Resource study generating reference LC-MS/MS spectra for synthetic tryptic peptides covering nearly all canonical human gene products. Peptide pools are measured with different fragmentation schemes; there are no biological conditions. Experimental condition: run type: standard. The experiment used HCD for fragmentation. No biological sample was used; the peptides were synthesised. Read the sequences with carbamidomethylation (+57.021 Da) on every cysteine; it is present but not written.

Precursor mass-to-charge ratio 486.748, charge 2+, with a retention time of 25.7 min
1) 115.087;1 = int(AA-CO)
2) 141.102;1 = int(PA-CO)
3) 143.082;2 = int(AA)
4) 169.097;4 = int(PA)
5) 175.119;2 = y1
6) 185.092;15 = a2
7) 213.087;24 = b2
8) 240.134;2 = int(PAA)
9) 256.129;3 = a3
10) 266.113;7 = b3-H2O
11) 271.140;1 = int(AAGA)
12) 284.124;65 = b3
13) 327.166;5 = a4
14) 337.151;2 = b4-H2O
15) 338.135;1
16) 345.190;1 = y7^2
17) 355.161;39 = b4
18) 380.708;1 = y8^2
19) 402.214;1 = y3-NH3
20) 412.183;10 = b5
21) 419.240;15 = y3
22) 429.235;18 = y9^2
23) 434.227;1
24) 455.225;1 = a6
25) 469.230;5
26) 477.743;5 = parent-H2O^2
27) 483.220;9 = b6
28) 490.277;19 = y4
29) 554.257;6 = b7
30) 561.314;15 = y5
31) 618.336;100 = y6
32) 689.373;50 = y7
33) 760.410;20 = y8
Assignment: DPAAGAAPFR
Probability correct: 99%
Matched intensity: 98%
Bonds covered: 8 of 9
Observed mass: 971.481 Da
Stretches of unproven order: P8-F9